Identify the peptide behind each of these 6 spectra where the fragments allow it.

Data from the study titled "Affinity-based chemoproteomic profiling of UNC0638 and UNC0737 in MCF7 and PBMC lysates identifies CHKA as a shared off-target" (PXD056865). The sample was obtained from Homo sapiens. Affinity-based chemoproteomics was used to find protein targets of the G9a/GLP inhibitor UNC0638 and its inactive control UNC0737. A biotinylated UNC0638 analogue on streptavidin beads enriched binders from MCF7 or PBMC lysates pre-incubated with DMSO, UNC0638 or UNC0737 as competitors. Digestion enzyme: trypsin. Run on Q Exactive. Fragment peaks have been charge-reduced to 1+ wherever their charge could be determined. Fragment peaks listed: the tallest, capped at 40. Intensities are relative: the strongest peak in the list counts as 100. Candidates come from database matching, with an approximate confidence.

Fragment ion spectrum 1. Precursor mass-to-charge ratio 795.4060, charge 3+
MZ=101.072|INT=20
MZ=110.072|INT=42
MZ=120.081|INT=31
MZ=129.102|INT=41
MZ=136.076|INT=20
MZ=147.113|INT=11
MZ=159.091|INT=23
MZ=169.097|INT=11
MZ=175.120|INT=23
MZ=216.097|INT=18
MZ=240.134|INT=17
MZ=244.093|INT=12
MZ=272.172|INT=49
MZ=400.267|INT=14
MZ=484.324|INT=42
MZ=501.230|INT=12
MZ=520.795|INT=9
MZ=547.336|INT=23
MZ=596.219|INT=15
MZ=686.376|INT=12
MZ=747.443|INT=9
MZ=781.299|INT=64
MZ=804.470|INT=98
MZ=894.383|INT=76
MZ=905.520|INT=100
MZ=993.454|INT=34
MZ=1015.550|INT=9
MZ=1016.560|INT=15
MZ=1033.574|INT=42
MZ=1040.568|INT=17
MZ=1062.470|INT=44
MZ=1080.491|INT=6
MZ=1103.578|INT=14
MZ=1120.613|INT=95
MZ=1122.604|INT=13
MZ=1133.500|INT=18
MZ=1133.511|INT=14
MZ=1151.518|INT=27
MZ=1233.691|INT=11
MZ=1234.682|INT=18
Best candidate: [+43.0058]-NDWHGGAIVSALSQTGSLFKPR [moderate]
Fragment matches: imm(Q) at 101.072 | imm(H) at 110.072 | imm(F) at 120.081 | imm(W) at 159.091 | y1 at 175.120 | int. SQ at 216.097 | y2 at 272.172 | y3 at 400.267 | y4 at 547.336 | b4 at 596.219 | y6 at 747.443 | b7 at 781.299 | y7 at 804.470 | b8 at 894.383 | y8 at 905.520 | b9 at 993.454 | y9-H2O at 1015.550 | y9-NH3 at 1016.560 | y9 at 1033.574 | b10-H2O at 1062.470 | b10 at 1080.491 | y10-NH3 at 1103.578 | y10 at 1120.613 | b11-H2O at 1133.511 | b11 at 1151.518 | y11 at 1233.691

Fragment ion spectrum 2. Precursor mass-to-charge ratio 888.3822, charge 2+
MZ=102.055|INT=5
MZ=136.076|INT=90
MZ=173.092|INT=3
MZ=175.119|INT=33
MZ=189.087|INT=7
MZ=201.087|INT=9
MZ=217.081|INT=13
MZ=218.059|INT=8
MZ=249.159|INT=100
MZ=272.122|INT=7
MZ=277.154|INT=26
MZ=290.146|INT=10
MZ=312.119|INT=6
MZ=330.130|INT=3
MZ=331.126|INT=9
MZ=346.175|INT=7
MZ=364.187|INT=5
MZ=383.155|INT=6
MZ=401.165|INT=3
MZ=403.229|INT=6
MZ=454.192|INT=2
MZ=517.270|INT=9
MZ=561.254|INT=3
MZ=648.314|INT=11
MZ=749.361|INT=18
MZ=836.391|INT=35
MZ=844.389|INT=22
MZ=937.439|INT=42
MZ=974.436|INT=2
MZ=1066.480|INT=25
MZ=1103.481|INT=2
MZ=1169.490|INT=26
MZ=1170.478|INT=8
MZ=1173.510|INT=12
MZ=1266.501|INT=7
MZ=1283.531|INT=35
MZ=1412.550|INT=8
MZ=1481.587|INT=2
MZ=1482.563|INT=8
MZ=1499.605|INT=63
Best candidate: YISENCETSTMNIDR [very strong]
Modified residues: none | Calculated mass: 1774.7502 Da | Mass error: -0.2 ppm | Source protein: Histone-lysine N-methyltransferase EHMT2 (EHMT2, Q96KQ7)
Fragment matches: imm(E) at 102.055 | imm(Y) at 136.076 | y1 at 175.119 | int. TS at 189.087 | int. SE at 217.081 | int. NC at 218.059 | a2 at 249.159 | b2 at 277.154 | y2 at 290.146 | int. SEN at 331.126 | b3-H2O at 346.175 | b3 at 364.187 | y3 at 403.229 | y4 at 517.270 | y5 at 648.314 | y6 at 749.361 | y7 at 836.391 | y8 at 937.439 | y9 at 1066.480 | y10 at 1169.490 | y11-NH3 at 1266.501 | y11 at 1283.531 | y13-H2O at 1481.587 | y13 at 1499.605

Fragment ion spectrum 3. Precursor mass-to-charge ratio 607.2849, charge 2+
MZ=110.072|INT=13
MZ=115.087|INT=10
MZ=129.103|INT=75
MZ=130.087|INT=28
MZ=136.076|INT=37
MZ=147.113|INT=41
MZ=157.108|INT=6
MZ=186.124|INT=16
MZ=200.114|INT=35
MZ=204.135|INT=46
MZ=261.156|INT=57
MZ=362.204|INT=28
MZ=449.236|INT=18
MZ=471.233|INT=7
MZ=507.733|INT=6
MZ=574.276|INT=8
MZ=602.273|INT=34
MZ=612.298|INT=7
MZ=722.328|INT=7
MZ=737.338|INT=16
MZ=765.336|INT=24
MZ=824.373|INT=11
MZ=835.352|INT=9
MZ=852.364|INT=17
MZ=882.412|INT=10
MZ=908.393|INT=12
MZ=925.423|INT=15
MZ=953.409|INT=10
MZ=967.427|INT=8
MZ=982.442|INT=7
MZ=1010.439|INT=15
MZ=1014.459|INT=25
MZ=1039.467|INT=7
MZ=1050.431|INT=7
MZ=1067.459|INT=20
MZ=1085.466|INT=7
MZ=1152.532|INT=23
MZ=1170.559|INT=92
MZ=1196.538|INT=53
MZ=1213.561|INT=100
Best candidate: [+43.0058]-RPSSMYSTGGK [strong]
Modified residues: carbamylation on the N-terminus | Calculated mass: 1212.5557 Da | Mass error: -0.4 ppm | Source protein: Tripartite motif-containing protein 3 (TRIM3, O75382)
Fragment matches: y1-H2O at 129.103 | y1-NH3 at 130.087 | imm(Y) at 136.076 | y1 at 147.113 | y2-H2O at 186.124 | b1 at 200.114 | y2 at 204.135 | y3 at 261.156 | y4 at 362.204 | y5 at 449.236 | b4 at 471.233 | y10^2 at 507.733 | a5 at 574.276 | b5 at 602.273 | y6 at 612.298 | a6 at 737.338 | b6 at 765.336 | a7 at 824.373 | b7 at 852.364 | a8 at 925.423 | b8 at 953.409 | a9 at 982.442 | b9 at 1010.439 | y10 at 1014.459 | a10 at 1039.467 | b10-NH3 at 1050.431 | b10 at 1067.459 | prec at 1213.561

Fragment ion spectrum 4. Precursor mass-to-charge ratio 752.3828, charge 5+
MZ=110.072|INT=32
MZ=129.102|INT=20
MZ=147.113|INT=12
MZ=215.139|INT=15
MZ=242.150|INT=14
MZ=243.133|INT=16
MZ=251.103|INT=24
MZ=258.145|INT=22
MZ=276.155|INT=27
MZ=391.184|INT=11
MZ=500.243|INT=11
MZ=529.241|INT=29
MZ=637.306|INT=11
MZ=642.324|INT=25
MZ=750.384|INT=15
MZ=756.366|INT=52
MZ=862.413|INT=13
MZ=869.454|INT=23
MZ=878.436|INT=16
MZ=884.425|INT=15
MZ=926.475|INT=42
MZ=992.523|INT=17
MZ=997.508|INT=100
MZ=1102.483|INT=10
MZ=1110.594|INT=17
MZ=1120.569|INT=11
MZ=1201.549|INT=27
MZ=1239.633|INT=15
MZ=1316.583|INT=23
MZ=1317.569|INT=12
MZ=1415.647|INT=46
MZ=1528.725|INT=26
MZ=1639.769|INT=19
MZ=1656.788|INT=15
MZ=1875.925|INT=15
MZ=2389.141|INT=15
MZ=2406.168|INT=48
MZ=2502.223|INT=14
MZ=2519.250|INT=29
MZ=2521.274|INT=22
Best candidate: DYIHINIGALELSANHNILQIVDVCHDVEKDEK [very strong]
Modified residues: none | Calculated mass: 3756.8781 Da | Mass error: -0.1 ppm | Source protein: Probable ATP-dependent RNA helicase DDX5 (DDX5, P17844)
Fragment matches: imm(H) at 110.072 | y1-H2O at 129.102 | y1 at 147.113 | int. LE-CO at 215.139 | int. LQ at 242.150 | int. LE at 243.133 | a2 at 251.103 | y2-H2O at 258.145 | y2 at 276.155 | y3 at 391.184 | y8^2 at 500.243 | b4 at 529.241 | b5 at 642.324 | b6 at 756.366 | y7 at 862.413 | b7 at 869.454 | b8 at 926.475 | b9 at 997.508 | y9 at 1102.483 | b10 at 1110.594 | y10 at 1201.549 | b11 at 1239.633 | y11 at 1316.583 | y12 at 1415.647 | y13 at 1528.725 | y14-NH3 at 1639.769 | y14 at 1656.788 | b17 at 1875.925 | y21-NH3 at 2389.141 | y21 at 2406.168 | y22-NH3 at 2502.223 | y22 at 2519.250

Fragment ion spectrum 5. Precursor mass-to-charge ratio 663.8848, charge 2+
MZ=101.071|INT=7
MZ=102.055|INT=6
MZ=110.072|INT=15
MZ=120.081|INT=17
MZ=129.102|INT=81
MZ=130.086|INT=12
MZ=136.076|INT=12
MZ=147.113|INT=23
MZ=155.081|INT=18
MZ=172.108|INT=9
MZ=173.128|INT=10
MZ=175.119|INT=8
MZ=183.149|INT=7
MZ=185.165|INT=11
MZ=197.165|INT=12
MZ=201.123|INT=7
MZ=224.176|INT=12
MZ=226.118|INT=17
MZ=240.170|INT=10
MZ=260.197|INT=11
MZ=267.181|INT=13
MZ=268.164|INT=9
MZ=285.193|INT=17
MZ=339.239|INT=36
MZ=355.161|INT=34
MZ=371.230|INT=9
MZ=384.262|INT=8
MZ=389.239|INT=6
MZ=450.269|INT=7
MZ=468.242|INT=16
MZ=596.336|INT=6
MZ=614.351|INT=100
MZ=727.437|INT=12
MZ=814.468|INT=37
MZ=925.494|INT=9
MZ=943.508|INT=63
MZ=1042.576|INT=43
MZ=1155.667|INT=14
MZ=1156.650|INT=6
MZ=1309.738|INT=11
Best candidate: [+43.0058]-KLVESLPQEIK [strong]
Modified residues: carbamylation on the N-terminus | Calculated mass: 1325.7555 Da | Mass error: -0.3 ppm | Source protein: Large ribosomal subunit protein bL12m (MRPL12, P52815)
Fragment matches: imm(Q) at 101.071 | imm(E) at 102.055 | y1-H2O at 129.102 | y1-NH3 at 130.086 | y1 at 147.113 | b1 at 172.108 | int. SL-CO at 173.128 | int. SL at 201.123 | int. PQ at 226.118 | y2 at 260.197 | b2-H2O at 267.181 | b2-NH3 at 268.164 | b2 at 285.193 | int. PQE at 355.161 | y3-H2O at 371.230 | b3 at 384.262 | y3 at 389.239 | int. LPQE at 468.242 | y5-H2O at 596.336 | y5 at 614.351 | y6 at 727.437 | y7 at 814.468 | y8-H2O at 925.494 | y8 at 943.508 | y9 at 1042.576 | y10 at 1155.667

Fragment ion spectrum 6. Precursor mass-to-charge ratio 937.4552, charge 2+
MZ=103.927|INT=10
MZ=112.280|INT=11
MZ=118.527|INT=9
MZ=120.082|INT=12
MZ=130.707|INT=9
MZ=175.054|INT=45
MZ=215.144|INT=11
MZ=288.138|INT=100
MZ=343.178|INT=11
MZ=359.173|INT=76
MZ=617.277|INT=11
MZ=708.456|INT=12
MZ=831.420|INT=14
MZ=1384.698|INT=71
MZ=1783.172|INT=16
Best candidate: [+43.0058]-MLAMPIDLDTLSPEER [weak]
Fragment matches: b1 at 175.054 | b2 at 288.138 | b3 at 359.173 | y7 at 831.420 | y12 at 1384.698